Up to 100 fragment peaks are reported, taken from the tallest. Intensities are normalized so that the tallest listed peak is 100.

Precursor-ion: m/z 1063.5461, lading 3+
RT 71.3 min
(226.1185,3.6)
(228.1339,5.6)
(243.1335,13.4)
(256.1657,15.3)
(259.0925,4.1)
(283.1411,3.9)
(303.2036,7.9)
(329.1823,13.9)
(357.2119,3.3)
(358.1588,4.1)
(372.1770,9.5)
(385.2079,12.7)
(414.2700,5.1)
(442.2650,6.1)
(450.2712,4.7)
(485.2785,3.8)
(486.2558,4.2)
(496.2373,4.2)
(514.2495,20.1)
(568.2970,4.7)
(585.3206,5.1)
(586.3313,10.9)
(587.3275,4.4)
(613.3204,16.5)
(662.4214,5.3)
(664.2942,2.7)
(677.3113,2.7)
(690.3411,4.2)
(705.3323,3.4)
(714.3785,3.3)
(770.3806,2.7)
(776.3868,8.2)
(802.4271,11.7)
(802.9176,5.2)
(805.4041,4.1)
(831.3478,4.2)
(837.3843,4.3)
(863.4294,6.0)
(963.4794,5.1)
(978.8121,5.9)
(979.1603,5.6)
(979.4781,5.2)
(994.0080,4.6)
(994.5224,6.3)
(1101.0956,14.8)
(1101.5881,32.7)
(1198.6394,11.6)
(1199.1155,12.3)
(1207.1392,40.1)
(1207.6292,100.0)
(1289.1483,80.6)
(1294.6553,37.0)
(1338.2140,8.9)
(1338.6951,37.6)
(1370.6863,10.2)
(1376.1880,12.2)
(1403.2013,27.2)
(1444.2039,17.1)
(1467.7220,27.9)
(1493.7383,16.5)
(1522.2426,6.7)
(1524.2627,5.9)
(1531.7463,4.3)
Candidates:
1. AALEEVYPDLTPEENRRNSLGGDVLFVGK 90%
Molecular formula: C140H222N38O47; Mass error: +0.5 ppm; Share of listed intensity explained: 29%
Fragment ions:
y3 +VGK: 303.20
y4 +F: 450.27
y6 +VL: 662.42
y18++: 994.01
y20++ +LT: 1101.10
y22++ +PD: 1207.14
y24++ +VY: 1338.21
b3 +AAL: 256.17
b4 +E: 385.21
b5 +E: 514.25
b6 +V: 613.32
b7 +Y: 776.39
b5-H2O: 496.24
a4: 357.21
a5: 486.26
a6: 585.32
internal LGG: 228.13
internal EEV: 358.16
internal LEE: 372.18
y20++ isotope: 1101.59

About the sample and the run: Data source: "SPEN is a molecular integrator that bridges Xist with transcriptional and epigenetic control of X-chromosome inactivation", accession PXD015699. Sample: Mus musculus. The sample: material: nuclear extract; extract: GFP-trap immunoprecipitate. Protease for the digest: trypsin. Instrument and fragmentation method: Q Exactive HF-X, HCD.